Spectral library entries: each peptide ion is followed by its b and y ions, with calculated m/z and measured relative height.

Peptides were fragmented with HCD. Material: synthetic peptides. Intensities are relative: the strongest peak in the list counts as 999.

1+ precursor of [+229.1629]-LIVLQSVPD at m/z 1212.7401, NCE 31
231.098	55	y2+
343.254	527	b1+
456.338	833	b2+
555.407	999	b3+
668.491	569	b4+
796.549	541	b5+
883.581	569	b6+
982.650	153	b7+

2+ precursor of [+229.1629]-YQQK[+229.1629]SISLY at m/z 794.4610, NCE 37
182.081	40	y1+
295.165	40	y2+
393.234	280	b1+
503.808	270	b4++
521.292	260	b2+
547.324	789	b5++
603.866	549	b6++
647.382	999	b7++
649.351	230	b3+
703.924	200	b8++
939.571	190	y6+
1006.609	60	b4+
1067.630	120	y7+
1093.641	80	b5+
1195.688	160	y8+
1206.725	30	b6+

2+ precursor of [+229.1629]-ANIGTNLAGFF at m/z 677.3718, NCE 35
166.086	190	y1+
301.207	50	b1+
313.155	180	y2+
415.250	160	b2+
441.213	10	y4+
528.334	210	b3+
585.356	210	b4+
686.403	180	b5+
800.446	999	b6+
913.530	240	b7+
984.568	190	b8+
1041.589	330	b9+

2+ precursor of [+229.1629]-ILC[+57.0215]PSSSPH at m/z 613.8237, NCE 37
156.077	480	y1+
253.130	999	y2+
340.162	80	y3+
343.254	320	b1+
456.338	230	b2+
611.278	100	y6+
616.369	659	b3+
800.454	150	b5+
887.486	210	b6+
974.518	290	b7+

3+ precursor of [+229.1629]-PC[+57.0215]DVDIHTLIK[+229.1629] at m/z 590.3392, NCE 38
376.276	450	y1+
420.779	120	y5++
477.321	20	y6++
489.360	420	y2+
533.763	90	b7++
602.281	210	b3+
602.444	380	y3+
701.349	50	b4+
703.492	500	y4+
816.376	999	b5+
840.550	50	y5+
929.460	350	b6+

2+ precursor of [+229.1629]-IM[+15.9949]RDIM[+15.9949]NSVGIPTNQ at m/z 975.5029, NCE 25
147.076	10	y1+
261.119	100	y2+
343.254	20	b1+
362.167	20	y3+
459.220	999	y4+
572.304	20	y5+
629.325	40	y6+
661.344	30	b9++
689.855	80	b10++
728.394	10	y7+
746.397	290	b11++
761.418	40	b4+
794.923	20	b12++
845.447	40	b13++
874.502	10	b5+
902.468	110	b14++
1021.537	10	b6+
1222.612	10	b8+
1321.681	40	b9+
1378.702	10	b10+
1491.786	240	b11+

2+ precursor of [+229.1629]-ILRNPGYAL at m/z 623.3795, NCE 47
132.102	386	y1+
203.139	280	y2+
343.254	999	b1+
363.745	266	b4++
366.202	27	y3+
412.271	80	b5++
440.782	293	b6++
456.338	639	b2+
520.277	226	y5+
522.314	67	b7++
612.439	107	b3+
634.320	27	y6+
726.482	40	b4+
790.421	107	y7+
880.557	67	b6+
903.505	120	y8+
1043.620	13	b7+

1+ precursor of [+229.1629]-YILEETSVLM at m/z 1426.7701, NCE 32
393.234	479	b1+
506.318	642	b2+
619.402	540	b3+
748.444	703	b4+
877.487	999	b5+
978.535	734	b6+
1065.567	866	b7+
1164.635	367	b8+
1277.719	601	b9+

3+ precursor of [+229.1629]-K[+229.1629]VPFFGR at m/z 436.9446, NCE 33
175.119	360	y1+
232.140	40	y2+
294.218	839	b1++
312.169	120	y5++
343.752	999	b2++
379.209	120	y3+
392.278	70	b3++
465.812	889	b4++
526.277	120	y4+
539.347	370	b5++
567.857	410	b6++
587.428	90	b1+
623.330	829	y5+
686.497	30	b2+
722.398	150	y6+

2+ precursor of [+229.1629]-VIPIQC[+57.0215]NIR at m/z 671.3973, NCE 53
175.119	430	y1+
288.203	80	y2+
329.239	999	b1+
402.246	40	y3+
442.323	789	b2+
539.375	60	b3+
562.277	30	y4+
652.460	70	b4+
690.335	20	y5+
803.419	10	y6+
900.472	20	y7+

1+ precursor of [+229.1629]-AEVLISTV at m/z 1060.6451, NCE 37
219.134	10	y2+
301.207	180	b1+
430.250	999	b2+
529.318	909	b3+
642.402	719	b4+
755.486	140	b5+
842.518	60	b6+

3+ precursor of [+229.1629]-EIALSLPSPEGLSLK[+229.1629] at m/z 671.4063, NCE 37
359.213	130	b1+
376.276	729	y1+
472.297	170	b2+
486.800	470	y7++
489.360	500	y2+
530.316	40	y8++
543.334	380	b3+
576.392	999	y3+
578.842	50	y9++
656.418	509	b4+
689.476	190	y4+
743.450	949	b5+
746.497	639	y5+
856.534	509	b6+
875.540	170	y6+
953.587	40	b7+
972.593	350	y7+
1040.619	190	b8+
1059.625	100	y8+
1156.677	140	y9+